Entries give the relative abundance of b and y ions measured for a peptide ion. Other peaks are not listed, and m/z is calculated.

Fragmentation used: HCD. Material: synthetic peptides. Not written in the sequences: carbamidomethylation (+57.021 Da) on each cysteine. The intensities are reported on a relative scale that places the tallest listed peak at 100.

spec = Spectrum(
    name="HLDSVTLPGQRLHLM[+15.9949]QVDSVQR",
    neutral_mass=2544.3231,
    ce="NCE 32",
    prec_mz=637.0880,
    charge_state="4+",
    masses=np.array([997.534, 890.468, 841.941, 831.432, 803.429, 766.409, 727.897, 703.373, 686.358, 653.325, 614.993, 614.809, 604.305, 593.981, 572.307, 552.278, 489.278, 327.166, 251.150, 175.119]),
    heights=np.array([7, 100, 10, 19, 9, 16, 16, 22, 9, 25, 13, 8, 32, 61, 12, 17, 17, 9, 25, 24]),
    ann=["y17^2", "y15^2", "y14^2", "y7", "y21^3", "b7", "b13^2", "y6", "b18^3", "b6", "b16^3", "y10^2", "y5", "y15^3", "b15^3", "b5", "y4", "b6^2", "b2", "y1"]
)

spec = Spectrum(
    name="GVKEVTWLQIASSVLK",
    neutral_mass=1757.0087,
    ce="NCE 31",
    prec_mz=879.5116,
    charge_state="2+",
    masses=np.array([1601.926, 1498.826, 1473.831, 1399.758, 1344.789, 1245.720, 1225.694, 1154.657, 1144.672, 1041.573, 958.593, 913.514, 845.509, 801.467, 800.430, 717.451, 700.383, 614.351, 604.366, 577.832, 533.329, 521.290, 513.303, 457.261, 446.297, 414.235, 359.265, 285.192, 260.197, 157.097, 147.113]),
    heights=np.array([4, 3, 36, 3, 43, 100, 6, 6, 49, 8, 53, 13, 39, 41, 13, 25, 3, 18, 31, 4, 27, 6, 41, 3, 14, 59, 5, 15, 27, 2, 23]),
    ann=["y14", "b14", "y13", "b13", "y12", "y11", "b11", "b10", "y10", "b9", "y9", "b8", "y8", "y14^2", "b7", "y7", "b13^2", "b6", "y6", "b10^2", "y5", "b9^2", "b5", "b8^2", "y4", "b4", "y3", "b3", "y2", "b2", "y1"]
)

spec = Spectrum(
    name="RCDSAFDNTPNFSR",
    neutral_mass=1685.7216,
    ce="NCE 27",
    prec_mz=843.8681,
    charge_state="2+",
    masses=np.array([1530.628, 1255.570, 1067.421, 966.373, 852.331, 737.304, 620.315, 432.166, 317.139, 175.119]),
    heights=np.array([15, 50, 22, 5, 100, 6, 15, 68, 5, 16]),
    ann=["y13", "y11", "b9", "b8", "b7", "b6", "y5", "b3", "b2", "y1"]
)

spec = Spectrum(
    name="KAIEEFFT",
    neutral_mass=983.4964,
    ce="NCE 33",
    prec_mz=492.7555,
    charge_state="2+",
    masses=np.array([865.445, 718.377, 571.309, 442.266, 313.223, 267.134, 200.139, 120.066]),
    heights=np.array([16, 60, 31, 10, 9, 22, 5, 100]),
    ann=["b7", "b6", "b5", "b4", "b3", "y2", "b2", "y1"]
)

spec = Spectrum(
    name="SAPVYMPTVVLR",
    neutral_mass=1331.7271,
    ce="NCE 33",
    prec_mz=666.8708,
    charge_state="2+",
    masses=np.array([1174.665, 1077.613, 978.544, 815.481, 684.440, 623.355, 587.836, 587.388, 518.261, 486.340, 408.244, 387.271, 355.198, 342.724, 288.203, 256.129, 175.119, 159.076]),
    heights=np.array([7, 16, 89, 43, 100, 1, 19, 3, 3, 1, 1, 2, 5, 5, 2, 16, 7, 6]),
    ann=["y10", "y9", "y8", "y7", "y6", "y11^2", "y10^2", "y5", "b5", "y4", "y7^2", "y3", "b4", "y6^2", "y2", "b3", "y1", "b2"]
)

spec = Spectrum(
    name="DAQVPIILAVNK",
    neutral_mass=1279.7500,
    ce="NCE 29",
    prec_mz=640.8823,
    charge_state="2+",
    masses=np.array([1094.693, 966.635, 921.540, 867.566, 770.513, 737.419, 657.429, 544.345, 483.821, 434.287, 431.261, 414.198, 360.224, 315.130, 261.156, 187.071, 147.113]),
    heights=np.array([1, 12, 1, 100, 2, 1, 4, 5, 1, 8, 5, 12, 3, 55, 3, 12, 1]),
    ann=["y10", "y9", "b9", "y8", "y7", "b7", "y6", "y5", "y9^2", "y8^2", "y4", "b4", "y3", "b3", "y2", "b2", "y1"]
)

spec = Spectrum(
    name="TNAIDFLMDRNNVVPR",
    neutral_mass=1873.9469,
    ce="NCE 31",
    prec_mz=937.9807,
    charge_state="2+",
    masses=np.array([1603.790, 1100.563, 854.495, 830.435, 680.861, 662.314, 584.352, 400.219, 371.240, 287.135, 272.172, 216.098, 175.119]),
    heights=np.array([3, 8, 15, 4, 100, 2, 4, 3, 4, 17, 18, 5, 13]),
    ann=["b14", "y9", "y7", "y14^2", "y11^2", "b6", "y5", "b4", "y3", "b3", "y2", "b2", "y1"]
)

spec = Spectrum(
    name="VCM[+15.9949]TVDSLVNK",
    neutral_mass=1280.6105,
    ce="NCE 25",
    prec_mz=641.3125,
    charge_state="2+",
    masses=np.array([1182.549, 1135.512, 1022.519, 1021.469, 922.401, 875.483, 809.317, 774.436, 722.285, 675.367, 607.258, 591.778, 560.340, 511.763, 508.189, 473.308, 407.142, 360.224, 261.156, 260.106, 147.113]),
    heights=np.array([3, 1, 68, 5, 5, 40, 2, 18, 5, 33, 8, 100, 13, 8, 9, 4, 10, 11, 28, 58, 5]),
    ann=["y10", "b10", "y9", "b9", "b8", "y8", "b7", "y7", "b6", "y6", "b5", "y10^2", "y5", "y9^2", "b4", "y4", "b3", "y3", "y2", "b2", "y1"]
)

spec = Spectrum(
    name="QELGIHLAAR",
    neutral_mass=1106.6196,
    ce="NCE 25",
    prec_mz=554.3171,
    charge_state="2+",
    masses=np.array([850.526, 737.442, 567.336, 490.288, 430.277, 425.767, 371.193, 317.193, 284.172, 258.108, 175.119]),
    heights=np.array([74, 50, 100, 16, 24, 88, 20, 19, 15, 58, 18]),
    ann=["y8", "y7", "y5", "y9^2", "y4", "y8^2", "b3", "y3", "y5^2", "b2", "y1"]
)

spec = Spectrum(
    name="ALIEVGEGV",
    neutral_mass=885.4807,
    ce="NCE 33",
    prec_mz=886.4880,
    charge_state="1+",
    masses=np.array([769.409, 712.388, 589.283, 583.345, 526.324, 460.240, 427.255, 361.172, 304.150, 298.213, 185.128, 175.108, 118.086]),
    heights=np.array([2, 3, 5, 9, 9, 27, 100, 18, 9, 86, 71, 16, 4]),
    ann=["b8", "b7", "y6", "b6", "b5", "y5", "b4", "y4", "y3", "b3", "b2", "y2", "y1"]
)

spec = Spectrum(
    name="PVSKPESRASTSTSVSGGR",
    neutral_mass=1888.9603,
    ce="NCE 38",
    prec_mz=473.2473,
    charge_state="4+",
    masses=np.array([750.374, 739.863, 708.360, 691.337, 664.844, 663.342, 638.351, 626.816, 614.320, 583.300, 570.804, 562.294, 536.276, 520.280, 475.262, 412.255, 409.882, 389.202, 380.872, 376.194, 289.162, 284.160, 238.135, 232.140, 197.128, 188.601, 175.119]),
    heights=np.array([1, 11, 4, 3, 5, 3, 1, 2, 5, 1, 4, 20, 1, 2, 21, 5, 1, 1, 2, 100, 21, 10, 1, 3, 13, 2, 8]),
    ann=["y8", "y15^2", "b14^2", "y14^2", "b13^2", "y7", "b6", "y13^2", "b12^2", "y12^2", "b11^2", "y6", "y16^3", "b10^2", "y5", "b4", "b12^3", "y12^3", "b11^3", "y4", "y3", "b3", "y5^2", "y2", "b2", "y4^2", "y1"]
)

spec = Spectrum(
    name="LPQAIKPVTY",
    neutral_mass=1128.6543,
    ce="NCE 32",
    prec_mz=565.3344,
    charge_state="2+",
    masses=np.array([1016.578, 948.588, 919.525, 847.540, 791.466, 748.472, 720.429, 651.419, 607.345, 523.324, 508.792, 479.250, 474.797, 460.266, 424.274, 410.240, 382.197, 374.739, 360.718, 339.203, 283.129, 211.144, 182.081]),
    heights=np.array([4, 3, 17, 8, 32, 1, 14, 3, 19, 10, 100, 33, 2, 3, 3, 25, 1, 1, 2, 5, 36, 12, 25]),
    ann=["y9", "b9", "y8", "b8", "y7", "b7", "y6", "b6", "y5", "b5", "y9^2", "y4", "b9^2", "y8^2", "b8^2", "b4", "y3", "b7^2", "y6^2", "b3", "y2", "b2", "y1"]
)

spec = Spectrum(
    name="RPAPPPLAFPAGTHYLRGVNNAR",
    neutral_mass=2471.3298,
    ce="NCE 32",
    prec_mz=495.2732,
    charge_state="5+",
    masses=np.array([928.998, 872.456, 836.937, 800.478, 763.403, 729.441, 714.876, 684.369, 679.358, 650.847, 630.332, 600.323, 558.294, 531.794, 519.304, 509.271, 476.920, 470.926, 453.241, 450.262, 422.251, 400.742, 400.551, 365.224, 325.198, 308.682, 260.156, 254.161, 246.156, 211.629, 175.119]),
    heights=np.array([4, 17, 11, 14, 92, 7, 48, 2, 37, 5, 4, 16, 10, 9, 12, 100, 9, 2, 5, 3, 98, 2, 4, 6, 3, 28, 68, 7, 7, 10, 6]),
    ann=["y17^2", "y16^2", "y15^2", "b8", "y14^2", "b7", "y13^2", "y19^3", "y12^2", "y11^2", "y6", "y10^2", "y15^3", "y9^2", "b5", "y14^3", "y13^3", "b14^3", "y12^3", "y8^2", "b4", "b8^2", "y10^3", "b7^2", "b3", "b6^2", "b5^2", "b2", "y2", "b4^2", "y1"]
)

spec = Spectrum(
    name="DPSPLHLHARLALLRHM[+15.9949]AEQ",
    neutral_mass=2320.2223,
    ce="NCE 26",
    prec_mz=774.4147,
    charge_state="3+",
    masses=np.array([1055.078, 1023.563, 1011.563, 906.494, 837.965, 781.423, 760.399, 647.315, 397.172, 300.119, 213.087, 147.076]),
    heights=np.array([21, 11, 50, 28, 18, 19, 22, 7, 11, 13, 22, 100]),
    ann=["y18^2", "b18^2", "y17^2", "y15^2", "y14^2", "y13^2", "b7", "b6", "b4", "b3", "b2", "y1"]
)